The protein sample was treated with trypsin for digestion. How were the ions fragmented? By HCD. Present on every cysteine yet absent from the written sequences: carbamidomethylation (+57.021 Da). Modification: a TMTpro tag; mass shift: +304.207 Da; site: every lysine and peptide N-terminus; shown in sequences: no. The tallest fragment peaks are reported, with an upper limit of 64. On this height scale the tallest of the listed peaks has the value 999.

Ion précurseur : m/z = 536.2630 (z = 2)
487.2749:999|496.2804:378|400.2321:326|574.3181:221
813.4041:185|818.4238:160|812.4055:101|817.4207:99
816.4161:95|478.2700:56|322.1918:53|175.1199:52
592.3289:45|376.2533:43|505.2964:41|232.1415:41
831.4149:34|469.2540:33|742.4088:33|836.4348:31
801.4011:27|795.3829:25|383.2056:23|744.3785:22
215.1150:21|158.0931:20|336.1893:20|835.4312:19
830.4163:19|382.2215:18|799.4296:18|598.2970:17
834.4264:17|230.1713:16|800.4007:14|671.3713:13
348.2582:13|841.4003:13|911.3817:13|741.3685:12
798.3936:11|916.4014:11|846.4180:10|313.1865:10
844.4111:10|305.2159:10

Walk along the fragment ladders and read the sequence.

Precursor at m/z 536.2630 and 2+, hence neutral mass 1070.511 Da.

Take water plus a proton (19.018) as the start and read the y series from the C-terminus:
y1 175.1199: +156.1021 = R
y2 232.1415: +57.0216 = G
y4 400.2321: +168.0906 = maybe A + P; order not shown
From the last y ion to the intact peptide (MH+): 671.29 = a stretch of undetermined residues

b series, read from the N-terminus, starting from a proton (1.007):
b1 376.2533: +375.2460 = A with the terminal +304.21
b2 505.2964: +129.0431 = E

The complement of y 400.2321 lies 167.00 from b 505.2964: S(+79.97)

Combined: AES(ph){168.0906}GR. These steps give only the mass of each gap.

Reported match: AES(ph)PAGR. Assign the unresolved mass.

Gap 168.0906 -> PA (168.090)
The peptide's calculated mass is 1070.508 Da.

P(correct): 99%
Matched peaks: 158.09 y1-NH3, 175.12 y1, 215.12 y2-NH3, 232.14 y2, 305.22 intact tag, 348.26 a1, 376.25 b1, 382.22 y4-H2O, 383.21 y4-NH3, 400.23 y4, 469.25 y5-H3PO4, 487.27 parent-H3PO4^2, 505.30 b2, 574.32 b3-H3PO4, 598.30 y6-H3PO4, 671.37 b4-H3PO4, 742.41 b5-H3PO4, 799.43 b6-H3PO4